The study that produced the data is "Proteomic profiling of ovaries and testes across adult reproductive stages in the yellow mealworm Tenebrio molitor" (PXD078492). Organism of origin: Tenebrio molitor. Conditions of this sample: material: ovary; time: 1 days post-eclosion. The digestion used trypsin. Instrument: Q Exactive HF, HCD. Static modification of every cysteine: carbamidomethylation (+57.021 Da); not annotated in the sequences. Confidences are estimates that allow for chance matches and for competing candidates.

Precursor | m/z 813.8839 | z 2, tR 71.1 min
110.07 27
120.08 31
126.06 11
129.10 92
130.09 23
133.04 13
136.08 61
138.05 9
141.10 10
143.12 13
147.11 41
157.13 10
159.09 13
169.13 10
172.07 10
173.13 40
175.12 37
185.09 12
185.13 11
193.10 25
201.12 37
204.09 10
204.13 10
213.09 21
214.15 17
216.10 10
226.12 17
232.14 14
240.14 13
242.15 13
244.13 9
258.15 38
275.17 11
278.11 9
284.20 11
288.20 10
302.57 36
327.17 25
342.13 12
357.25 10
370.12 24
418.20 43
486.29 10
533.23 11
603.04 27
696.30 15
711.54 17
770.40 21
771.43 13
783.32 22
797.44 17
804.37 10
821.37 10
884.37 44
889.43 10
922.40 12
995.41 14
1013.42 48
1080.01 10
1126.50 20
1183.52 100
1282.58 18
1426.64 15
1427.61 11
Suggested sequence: SLGSVGLETSYDGEGR, probability 99%
Mods: none
Calculated monoisotopic mass: 1625.7533 Da
Intensity explained: 47%
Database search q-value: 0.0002
From protein: Uncharacterized protein (GEV33_008631, A0A8J6LHW9)
Protein positions: 257-272
Order taken from the database: S1-L2, G13-E14
Marked peaks: 136.08 = Imm-Y; 173.13 = a2; 175.12 = y1; 201.12 = b2; 226.12 = internal GSV-H2O; 232.14 = y2; 240.14 = b3-H2O; 244.13 = internal GSV; 258.15 = b3; 327.17 = b4-H2O; 418.20 = y4; 533.23 = y5; 696.30 = y6; 783.32 = y7; 884.37 = y8; 995.41 = y9-H2O; 1013.42 = y9; 1126.50 = y10; 1183.52 = y11; 1282.58 = y12; 1426.64 = y14